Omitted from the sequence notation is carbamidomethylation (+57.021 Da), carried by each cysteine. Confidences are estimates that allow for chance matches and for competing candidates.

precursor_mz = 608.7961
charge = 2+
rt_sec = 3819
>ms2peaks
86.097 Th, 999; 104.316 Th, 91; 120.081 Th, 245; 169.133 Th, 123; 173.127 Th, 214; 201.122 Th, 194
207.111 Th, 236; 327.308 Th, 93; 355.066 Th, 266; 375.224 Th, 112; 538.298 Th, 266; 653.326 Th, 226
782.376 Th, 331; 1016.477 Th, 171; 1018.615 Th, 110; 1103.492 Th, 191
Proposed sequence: ISSFEDYLSR
Probability: 0.99
Close rivals: none
Elemental formula: C54H81N13O19 | Monoisotopic mass: 1215.5772 Da | Bond coverage: 5 of 9 | Protein match: GP-PDE domain-containing protein (SP_0994, A0A0H2UPX0) | Neutral mass: 1215.578 Da | Order not shown by the fragments: S3-F4, Y7-R10
Explained peaks: 538.298: y4, 653.326: y5, 782.376: y6, 1016.477: y8, 1103.492: y9, 201.122: b2, 173.127: a2, 86.097: imm L/I, 120.081: imm F

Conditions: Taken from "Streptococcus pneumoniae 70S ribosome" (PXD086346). The origin of the sample is Streptococcus pneumoniae TIGR4. Recorded for this sample: strain: TIGR4; material: purified 70S ribosome; genotype: wild type; extract: in-gel trypsin digest, three gel slices. Peptides were produced with trypsin as the protease. Run on Q Exactive HF.